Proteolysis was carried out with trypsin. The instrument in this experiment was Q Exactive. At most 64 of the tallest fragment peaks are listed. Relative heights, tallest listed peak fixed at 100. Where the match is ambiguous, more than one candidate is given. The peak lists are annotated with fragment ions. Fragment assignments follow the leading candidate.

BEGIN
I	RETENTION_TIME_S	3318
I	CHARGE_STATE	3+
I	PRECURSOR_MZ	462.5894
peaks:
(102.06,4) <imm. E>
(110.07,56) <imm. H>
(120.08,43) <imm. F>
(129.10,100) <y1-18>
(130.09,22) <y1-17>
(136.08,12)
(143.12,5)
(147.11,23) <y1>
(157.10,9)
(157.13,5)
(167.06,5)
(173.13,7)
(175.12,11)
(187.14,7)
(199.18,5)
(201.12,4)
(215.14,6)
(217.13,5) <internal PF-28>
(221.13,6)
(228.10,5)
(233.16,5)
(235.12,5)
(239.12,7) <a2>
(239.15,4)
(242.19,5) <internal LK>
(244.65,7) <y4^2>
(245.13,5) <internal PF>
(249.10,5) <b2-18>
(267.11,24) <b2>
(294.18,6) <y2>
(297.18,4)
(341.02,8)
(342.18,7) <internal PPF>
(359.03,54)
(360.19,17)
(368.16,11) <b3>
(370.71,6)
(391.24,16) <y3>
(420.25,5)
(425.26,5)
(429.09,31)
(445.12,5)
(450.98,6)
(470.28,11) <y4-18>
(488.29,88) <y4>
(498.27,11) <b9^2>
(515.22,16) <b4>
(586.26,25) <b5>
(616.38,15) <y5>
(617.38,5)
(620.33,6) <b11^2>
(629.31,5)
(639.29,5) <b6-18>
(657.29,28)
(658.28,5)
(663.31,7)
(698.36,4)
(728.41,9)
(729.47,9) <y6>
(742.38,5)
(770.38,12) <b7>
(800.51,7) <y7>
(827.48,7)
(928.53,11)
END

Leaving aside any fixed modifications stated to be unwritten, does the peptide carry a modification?
No modifications to list.

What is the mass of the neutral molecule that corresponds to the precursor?
Mass (neutral) 1384.746 Da, computed as (m/z − 1.00728) × 3.

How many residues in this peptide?
The peptide is 12 residues long.

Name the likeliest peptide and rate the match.
HETFAALKPPFK
Confidence: firm

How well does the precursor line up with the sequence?
The deviation from the calculated m/z of 462.5907 is -2.8 ppm.

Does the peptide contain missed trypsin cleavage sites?
No, none.